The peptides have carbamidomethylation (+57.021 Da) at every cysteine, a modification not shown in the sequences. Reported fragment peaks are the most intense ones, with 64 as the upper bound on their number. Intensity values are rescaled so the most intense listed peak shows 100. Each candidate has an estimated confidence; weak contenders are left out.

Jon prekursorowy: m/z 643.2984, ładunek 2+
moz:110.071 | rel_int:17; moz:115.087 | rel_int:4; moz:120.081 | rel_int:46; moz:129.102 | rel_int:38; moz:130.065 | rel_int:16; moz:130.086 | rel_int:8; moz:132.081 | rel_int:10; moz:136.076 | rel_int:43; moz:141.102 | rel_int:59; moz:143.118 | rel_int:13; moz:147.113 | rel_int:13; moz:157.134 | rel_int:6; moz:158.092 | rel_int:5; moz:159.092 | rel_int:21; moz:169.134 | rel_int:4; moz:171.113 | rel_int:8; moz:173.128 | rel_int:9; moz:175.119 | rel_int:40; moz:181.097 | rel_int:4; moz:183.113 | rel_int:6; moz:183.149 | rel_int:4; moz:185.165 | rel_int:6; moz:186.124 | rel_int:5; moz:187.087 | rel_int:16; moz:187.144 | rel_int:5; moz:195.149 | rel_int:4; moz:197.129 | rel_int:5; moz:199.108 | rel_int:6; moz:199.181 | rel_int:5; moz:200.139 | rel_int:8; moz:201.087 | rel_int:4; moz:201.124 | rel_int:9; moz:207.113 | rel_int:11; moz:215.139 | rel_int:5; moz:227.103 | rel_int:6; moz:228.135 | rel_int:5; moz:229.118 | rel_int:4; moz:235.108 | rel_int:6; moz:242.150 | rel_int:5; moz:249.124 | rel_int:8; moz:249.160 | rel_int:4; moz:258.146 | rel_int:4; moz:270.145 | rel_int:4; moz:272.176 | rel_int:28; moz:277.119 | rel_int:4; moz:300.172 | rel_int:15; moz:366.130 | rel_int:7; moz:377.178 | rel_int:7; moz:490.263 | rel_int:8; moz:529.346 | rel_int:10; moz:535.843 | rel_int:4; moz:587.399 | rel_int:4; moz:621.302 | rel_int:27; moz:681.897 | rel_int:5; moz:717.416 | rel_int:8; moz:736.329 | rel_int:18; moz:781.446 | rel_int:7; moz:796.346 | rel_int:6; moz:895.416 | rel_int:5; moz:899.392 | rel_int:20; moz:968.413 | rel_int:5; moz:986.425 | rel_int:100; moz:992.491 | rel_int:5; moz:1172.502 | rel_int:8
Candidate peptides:
* LWSYDMISDR (99%)
Chemical formula: C57H84N14O18S | Calculated mass: 1284.5809 Da | Share of listed intensity explained: 46% | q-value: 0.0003 | Observed mass: 1284.582 Da | Residues whose order the peaks leave open: S8-D9
Fragment assignments: 136.076 imm. Y | 158.092 y1-NH3 | 159.092 imm. W | 173.128 int. IS-CO | 175.119 y1 | 183.113 int. IS-H2O | 201.124 int. IS | 272.176 a2 | 300.172 b2 | 366.130 int. SYD | 377.178 y3 | 490.263 y4 | 621.302 y5 | 736.329 y6 | 899.392 y7 | 968.413 y8-H2O | 986.425 y8 | 1172.502 y9

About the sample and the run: Proteins were digested with trypsin. How were the spectra acquired? On Orbitrap Exploris 480, using HCD.